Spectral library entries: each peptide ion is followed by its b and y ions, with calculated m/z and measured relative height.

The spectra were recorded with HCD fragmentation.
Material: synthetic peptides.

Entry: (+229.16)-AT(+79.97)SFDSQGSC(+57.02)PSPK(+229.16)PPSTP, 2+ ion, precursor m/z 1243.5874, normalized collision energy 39
116.071; 4 (y1)
217.118; 4 (y2)
301.207; 21 (b1)
401.203; 20 (y4)
482.221; 26 (b2)
498.256; 100 (y5)
569.253; 18 (b3)
716.322; 17 (b4)
831.349; 72 (b5)
855.514; 4 (y6)
918.381; 15 (b6)
952.567; 10 (y7)
994.963; 48 (b14++)
1039.599; 2 (y8)
1046.439; 13 (b7)
1103.461; 11 (b8)
1135.532; 5 (b17++)
1136.651; 7 (y9)
1190.493; 16 (b9)
1296.682; 1 (y10)
1350.523; 16 (b10)
1440.735; 1 (y12)
1534.608; 7 (b12)
1631.661; 9 (b13)

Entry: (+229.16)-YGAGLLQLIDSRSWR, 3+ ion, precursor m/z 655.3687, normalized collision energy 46
175.119; 55 (y1)
302.669; 2 (y4++)
346.185; 82 (y5++)
361.198; 11 (y2)
393.234; 17 (b1)
403.699; 2 (y6++)
448.230; 24 (y3)
450.255; 17 (b2)
460.241; 3 (y7++)
516.783; 1 (y8++)
521.292; 24 (b3)
578.314; 100 (b4)
580.812; 1 (y9++)
637.354; 1 (y10++)
691.398; 70 (b5)
722.407; 1 (y12++)
758.938; 1 (b12++)
786.436; 3 (y14++)
804.482; 19 (b6)
806.390; 1 (y6)
932.540; 9 (b7)
1045.624; 1 (b8)
1273.735; 1 (b10)

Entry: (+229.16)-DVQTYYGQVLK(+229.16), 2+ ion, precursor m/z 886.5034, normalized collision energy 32
345.197; 87 (b1)
376.276; 100 (y1)
444.266; 54 (b2)
489.360; 64 (y2)
572.324; 70 (b3)
588.428; 31 (y3)
673.372; 50 (b4)
716.487; 15 (y4)
773.508; 58 (y5)
836.435; 56 (b5)
936.572; 50 (y6)
999.498; 37 (b6)
1056.520; 16 (b7)
1099.635; 29 (y7)
1184.578; 34 (b8)
1200.683; 30 (y8)
1283.647; 28 (b9)
1328.741; 22 (y9)
1396.731; 17 (b10)
1427.810; 13 (y10)

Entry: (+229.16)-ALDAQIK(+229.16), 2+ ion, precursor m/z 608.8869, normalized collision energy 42
301.207; 62 (b1)
376.276; 65 (y1)
414.291; 22 (b2)
489.360; 32 (y2)
529.318; 100 (b3)
600.355; 34 (b4)
688.456; 40 (y4)
728.414; 55 (b5)
803.482; 16 (y5)
841.498; 11 (b6)
916.567; 11 (y6)

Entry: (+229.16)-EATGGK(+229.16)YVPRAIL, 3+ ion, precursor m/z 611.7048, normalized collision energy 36
132.102; 12 (y1)
245.186; 12 (y2)
359.213; 75 (b1)
430.250; 25 (b2)
501.803; 75 (b6++)
531.298; 12 (b3)
569.377; 38 (y5)
583.335; 88 (b7++)
632.869; 100 (b8++)
737.951; 25 (y12++)
831.509; 12 (y7)

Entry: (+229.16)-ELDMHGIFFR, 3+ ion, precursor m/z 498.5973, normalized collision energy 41
175.119; 16 (y1)
322.187; 4 (y2)
359.213; 18 (b1)
388.714; 8 (y6++)
428.215; 5 (b5++)
456.726; 6 (b6++)
469.256; 10 (y3)
472.297; 11 (b2)
582.340; 7 (y4)
587.324; 100 (b3)
639.361; 48 (y5)
718.364; 19 (b4)
776.420; 7 (y6)

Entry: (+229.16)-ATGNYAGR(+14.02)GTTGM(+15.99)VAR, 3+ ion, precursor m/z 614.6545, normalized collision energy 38
175.119; 100 (y1)
246.156; 11 (y2)
301.207; 21 (b1)
345.224; 17 (y3)
402.255; 9 (b2)
459.276; 28 (b3)
517.783; 17 (b8++)
546.293; 5 (b9++)
549.281; 5 (y5)
553.790; 2 (y11++)
573.319; 81 (b4)
596.817; 6 (b10++)
647.341; 6 (b11++)
650.329; 6 (y6)
675.852; 66 (b12++)
720.854; 3 (y14++)
736.383; 37 (b5)
749.370; 41 (b13++)
751.377; 3 (y7)
771.378; 7 (y15++)
798.904; 10 (b14++)
807.420; 28 (b6)
808.398; 22 (y8)
834.422; 12 (b15++)
864.441; 23 (b7)
978.515; 3 (y9)

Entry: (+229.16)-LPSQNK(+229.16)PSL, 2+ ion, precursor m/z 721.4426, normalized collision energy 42
219.134; 3 (y2)
316.187; 12 (y3)
343.254; 100 (b1)
440.307; 4 (b2)
527.339; 6 (b3)
563.853; 8 (b6++)
655.398; 7 (b4)
673.445; 16 (y4)
769.441; 9 (b5)
787.488; 13 (y5)
915.546; 4 (y6)
1002.578; 6 (y7)
1099.631; 25 (y8)

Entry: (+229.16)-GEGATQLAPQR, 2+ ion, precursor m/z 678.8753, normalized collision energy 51
175.119; 88 (y1)
287.192; 29 (b1)
303.178; 6 (y2)
400.230; 36 (y3)
416.234; 42 (b2)
471.267; 17 (y4)
473.256; 69 (b3)
544.293; 100 (b4)
584.352; 8 (y5)
645.341; 59 (b5)
773.399; 61 (b6)
813.458; 2 (y7)
886.483; 5 (b7)
941.516; 5 (y9)
957.520; 1 (b8)

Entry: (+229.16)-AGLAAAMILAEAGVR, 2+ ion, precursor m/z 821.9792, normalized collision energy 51
175.119; 67 (y1)
274.187; 5 (y2)
301.207; 57 (b1)
331.209; 10 (y3)
358.229; 91 (b2)
402.246; 44 (y4)
471.313; 62 (b3)
531.289; 5 (y5)
542.350; 66 (b4)
602.326; 5 (y6)
613.387; 81 (b5)
684.424; 100 (b6)
715.410; 4 (y7)
815.465; 43 (b7)
828.494; 3 (y8)
928.549; 8 (b8)
959.534; 2 (y9)
1030.571; 3 (y10)
1041.633; 1 (b9)
1101.609; 3 (y11)
1172.646; 2 (y12)

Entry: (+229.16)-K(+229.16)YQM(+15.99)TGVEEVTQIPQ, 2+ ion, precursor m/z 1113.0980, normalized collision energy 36
147.076; 23 (y1)
244.129; 100 (y2)
357.213; 5 (y3)
587.428; 14 (b1)
641.865; 21 (b7++)
706.386; 40 (b8++)
750.491; 6 (b2)
770.908; 96 (b9++)
820.442; 42 (b10++)
870.966; 21 (b11++)
878.550; 9 (b3)
934.995; 11 (b12++)
1025.585; 3 (b4)
1126.633; 2 (b5)
1183.655; 2 (b6)
1282.723; 4 (b7)
1411.766; 2 (b8)
1540.808; 3 (b9)
1639.877; 2 (b10)

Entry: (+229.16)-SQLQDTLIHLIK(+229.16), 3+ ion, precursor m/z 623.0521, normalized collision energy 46
317.202; 17 (b1)
370.255; 8 (y4++)
376.276; 81 (y1)
445.261; 77 (b2)
489.360; 96 (y2)
558.345; 54 (b3)
602.444; 64 (y3)
686.403; 29 (b4)
739.503; 22 (y4)
801.430; 100 (b5)
852.587; 4 (y5)
902.478; 55 (b6)
1015.562; 24 (b7)
1128.646; 6 (b8)

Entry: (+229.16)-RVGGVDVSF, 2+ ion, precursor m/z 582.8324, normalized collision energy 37
166.086; 12 (y1)
253.118; 11 (y2)
300.195; 1 (b4++)
349.729; 1 (b5++)
386.271; 2 (b1)
407.243; 100 (b6++)
456.777; 7 (b7++)
500.293; 9 (b8++)
599.383; 1 (b4)
698.451; 2 (b5)
813.478; 30 (b6)
912.546; 3 (b7)
999.578; 2 (b8)

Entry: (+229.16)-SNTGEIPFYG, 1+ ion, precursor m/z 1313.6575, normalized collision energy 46
239.103; 8 (y2)
317.202; 72 (b1)
431.245; 78 (b2)
532.293; 74 (b3)
589.314; 100 (b4)
718.357; 42 (b5)